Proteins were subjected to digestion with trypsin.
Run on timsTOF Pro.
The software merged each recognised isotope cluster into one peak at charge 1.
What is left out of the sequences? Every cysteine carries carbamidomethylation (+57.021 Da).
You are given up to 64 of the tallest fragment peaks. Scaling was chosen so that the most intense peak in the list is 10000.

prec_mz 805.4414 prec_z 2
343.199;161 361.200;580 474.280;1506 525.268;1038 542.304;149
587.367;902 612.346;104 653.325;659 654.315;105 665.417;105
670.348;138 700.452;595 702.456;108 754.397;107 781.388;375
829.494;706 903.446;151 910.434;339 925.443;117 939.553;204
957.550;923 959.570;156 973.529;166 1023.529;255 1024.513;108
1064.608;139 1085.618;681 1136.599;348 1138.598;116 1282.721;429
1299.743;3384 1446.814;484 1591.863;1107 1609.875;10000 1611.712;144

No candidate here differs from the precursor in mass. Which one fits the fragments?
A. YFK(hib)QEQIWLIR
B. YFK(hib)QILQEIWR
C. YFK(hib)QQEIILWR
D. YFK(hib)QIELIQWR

C
Matched b and y fragment ions: 10 for A, 9 for B, 15 for C and 7 for D.

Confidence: 0.90
Ion assignments: 343.199 [internal K(hib)Q] | 361.200 [y2] | 474.280 [y3] | 525.268 [b3] | 587.367 [y4] | 653.325 [b4] | 700.452 [y5] | 781.388 [b5] | 829.494 [y6] | 910.434 [b6] | 939.553 [y7-H2O] | 957.550 [y7] | 1023.529 [b7] | 1085.618 [y8] | 1136.599 [b8] | 1282.721 [y9-NH3] | 1299.743 [y9] | 1446.814 [y10] | 1609.875 [prec]